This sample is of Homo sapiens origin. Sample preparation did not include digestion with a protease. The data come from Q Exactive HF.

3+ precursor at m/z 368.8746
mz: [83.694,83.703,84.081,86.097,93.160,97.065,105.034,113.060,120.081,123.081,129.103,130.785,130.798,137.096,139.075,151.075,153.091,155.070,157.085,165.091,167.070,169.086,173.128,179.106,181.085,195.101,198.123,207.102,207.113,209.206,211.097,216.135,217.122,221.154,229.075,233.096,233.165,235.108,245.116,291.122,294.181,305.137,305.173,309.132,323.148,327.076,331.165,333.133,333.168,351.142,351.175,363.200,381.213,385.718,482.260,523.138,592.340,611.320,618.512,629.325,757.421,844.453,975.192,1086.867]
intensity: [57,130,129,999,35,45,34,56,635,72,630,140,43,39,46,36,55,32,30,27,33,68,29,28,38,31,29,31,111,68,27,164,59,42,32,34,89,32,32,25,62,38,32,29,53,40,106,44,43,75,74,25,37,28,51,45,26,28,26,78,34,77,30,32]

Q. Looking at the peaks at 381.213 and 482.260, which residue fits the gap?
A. Gap of 101.047 observed, consistent with residue mass 101.048 for threonine (T).

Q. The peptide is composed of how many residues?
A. 9 amino acid residues.

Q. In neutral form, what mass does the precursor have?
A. In daltons, 1103.602, from (m/z − 1.00728) × 3.

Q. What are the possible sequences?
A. IFSKFTSKF (prob. 0.99)

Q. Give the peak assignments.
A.
- immonium K-NH3, 84.081
- immonium L/I, 86.097
- immonium F, 120.081
- a2, 233.165
- y2, 294.181
- precursor-NH3(3+), 363.200
- y3, 381.213
- y4, 482.260
- y5-H2O, 611.320
- y5, 629.325
- y6, 757.421
- y7, 844.453

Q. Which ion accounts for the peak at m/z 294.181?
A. The ion observed at m/z 294.181 is y2. It represents the last 2 residues (KF), charge 1+.

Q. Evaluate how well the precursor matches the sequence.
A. Theoretical m/z = 368.8745, thus error = +0.4 ppm.

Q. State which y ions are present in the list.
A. y2, y3, y4, y5, y6 and y7.

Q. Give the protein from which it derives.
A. Serine/threonine-protein kinase MARK2 (MARK2, Q7KZI7), residues 634 to 642.